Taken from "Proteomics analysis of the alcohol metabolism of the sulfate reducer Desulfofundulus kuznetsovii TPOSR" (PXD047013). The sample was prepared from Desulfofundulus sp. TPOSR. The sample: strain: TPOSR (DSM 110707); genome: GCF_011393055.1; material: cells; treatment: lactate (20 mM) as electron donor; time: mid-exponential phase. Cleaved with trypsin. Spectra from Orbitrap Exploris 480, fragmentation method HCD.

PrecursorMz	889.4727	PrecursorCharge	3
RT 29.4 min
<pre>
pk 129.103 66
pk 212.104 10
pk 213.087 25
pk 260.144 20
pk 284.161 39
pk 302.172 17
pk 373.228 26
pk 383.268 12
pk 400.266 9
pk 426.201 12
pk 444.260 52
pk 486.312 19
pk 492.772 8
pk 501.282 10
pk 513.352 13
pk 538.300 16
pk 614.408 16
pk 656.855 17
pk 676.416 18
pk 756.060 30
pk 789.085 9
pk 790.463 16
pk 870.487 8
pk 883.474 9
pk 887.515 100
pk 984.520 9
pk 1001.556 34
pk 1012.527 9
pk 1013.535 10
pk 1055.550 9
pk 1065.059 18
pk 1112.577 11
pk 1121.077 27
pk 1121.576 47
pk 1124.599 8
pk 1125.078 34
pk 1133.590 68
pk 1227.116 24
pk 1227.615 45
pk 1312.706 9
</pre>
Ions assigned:
* 284.161 = b3-H2O
* 302.172 = b3
* 538.300 = y4
* 789.085 = y20(3+)
* 883.474 = p-H2O(3+)
* 1065.059 = b19(2+)
* 1112.577 = b20-H2O(2+)
* 1124.599 = y19-H2O(2+)
* 1125.078 = y19-NH3(2+)
* 1133.590 = y19(2+)
First choice: STLVPIVVEQTNRGERAYDIYSR
Confidence: 60%
Other candidates: none